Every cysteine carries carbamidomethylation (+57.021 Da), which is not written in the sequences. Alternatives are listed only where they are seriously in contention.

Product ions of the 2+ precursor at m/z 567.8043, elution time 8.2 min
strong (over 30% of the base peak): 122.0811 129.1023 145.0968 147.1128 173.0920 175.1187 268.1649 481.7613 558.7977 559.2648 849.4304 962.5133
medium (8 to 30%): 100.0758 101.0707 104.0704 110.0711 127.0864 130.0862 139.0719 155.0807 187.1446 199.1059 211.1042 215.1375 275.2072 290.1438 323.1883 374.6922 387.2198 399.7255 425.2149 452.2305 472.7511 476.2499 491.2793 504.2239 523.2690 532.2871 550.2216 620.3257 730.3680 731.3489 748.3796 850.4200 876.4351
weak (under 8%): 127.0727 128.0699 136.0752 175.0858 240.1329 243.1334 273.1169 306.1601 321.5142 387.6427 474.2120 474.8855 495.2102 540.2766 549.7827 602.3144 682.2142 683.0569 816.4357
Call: ATLTQESEKK (confident, 99%)
Calculated mass: 1133.5928 Da | Backbone bonds with an ion: 9 of 9 | From protein: proline--tRNA ligase (AXG93_2145s1010, A0A176W001) | Protein positions: 62-71 | Cleavage: one end was not made by the enzyme | Order not fixed by the main ion series: none
Fragment assignments:
  147.1128 y1 +K
  275.2072 y2 +K
  491.2793 y4 +SE
  620.3257 y5 +E
  748.3796 y6 +Q
  374.6922 y6 2+
  849.4304 y7 +T
  425.2149 y7 2+
  962.5133 y8 +L
  481.7613 y8 2+
  532.2871 y9 2+ +T
  173.0920 b2 +AT
  387.2198 b4 +LT
  731.3489 b7 +QES
  129.1023 y1-H2O
  130.0862 y1-NH3
  602.3144 y5-H2O
  730.3680 y6-H2O
  472.7511 y8-H2O 2+
  155.0807 b2-H2O
  268.1649 b3-H2O
  145.0968 a2
  558.7977 precursor-H2O 2+
  187.1446 int. TL-CO
  215.1375 int. TL
  101.0707 immonium Q

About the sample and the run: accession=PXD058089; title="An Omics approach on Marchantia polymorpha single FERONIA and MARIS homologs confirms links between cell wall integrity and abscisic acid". The origin of the sample is Marchantia polymorpha. Enzyme used for proteolysis: trypsin. The instrument was Q Exactive Plus, and the fragmentation method was HCD.